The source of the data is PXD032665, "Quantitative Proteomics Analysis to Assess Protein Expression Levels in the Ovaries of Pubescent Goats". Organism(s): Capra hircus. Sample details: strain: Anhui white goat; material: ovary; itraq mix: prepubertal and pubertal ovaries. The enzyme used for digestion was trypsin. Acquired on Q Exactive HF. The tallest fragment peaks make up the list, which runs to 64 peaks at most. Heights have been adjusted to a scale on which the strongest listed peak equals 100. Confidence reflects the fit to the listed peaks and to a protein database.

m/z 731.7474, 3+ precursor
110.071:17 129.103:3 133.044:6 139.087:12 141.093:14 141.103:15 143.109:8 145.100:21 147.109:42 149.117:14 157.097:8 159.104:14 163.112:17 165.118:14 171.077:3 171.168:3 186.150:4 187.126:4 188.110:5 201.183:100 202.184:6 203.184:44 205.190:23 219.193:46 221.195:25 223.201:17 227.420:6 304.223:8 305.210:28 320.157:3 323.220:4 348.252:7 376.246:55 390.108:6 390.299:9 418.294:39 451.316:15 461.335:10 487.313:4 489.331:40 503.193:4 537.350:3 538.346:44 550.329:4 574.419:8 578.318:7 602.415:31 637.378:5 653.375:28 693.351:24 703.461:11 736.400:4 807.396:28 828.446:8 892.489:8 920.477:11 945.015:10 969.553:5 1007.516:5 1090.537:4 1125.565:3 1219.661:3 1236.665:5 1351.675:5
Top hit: [iTRAQ8plex]-LC[Carbamidomethyl]DNLSTK[iTRAQ8plex]N[Deamidated]SK[iTRAQ8plex], 0.99
Modified residues: an iTRAQ 8-plex tag on the N-terminus, carbamidomethylation on C2, an iTRAQ 8-plex tag on K8, deamidation on N9 and an iTRAQ 8-plex tag on K11
Intensity explained: 28%
Backbone bonds with an ion: 9 of 10
Order not shown by the fragments: T7-K8
Peak annotations:
538.346	y2
418.294	b1
807.396	b4
305.210	whole tag
653.375	y3
693.351	b3
451.316	y1
920.477	b5
390.299	a1
828.446	b9++
578.318	b2
390.108	internal C[Carbamidomethyl]DN
133.044	immonium C(cam)
1007.516	b6
637.378	y6++
550.329	a2
503.193	internal C[Carbamidomethyl]DNL
1090.537	b7-H2O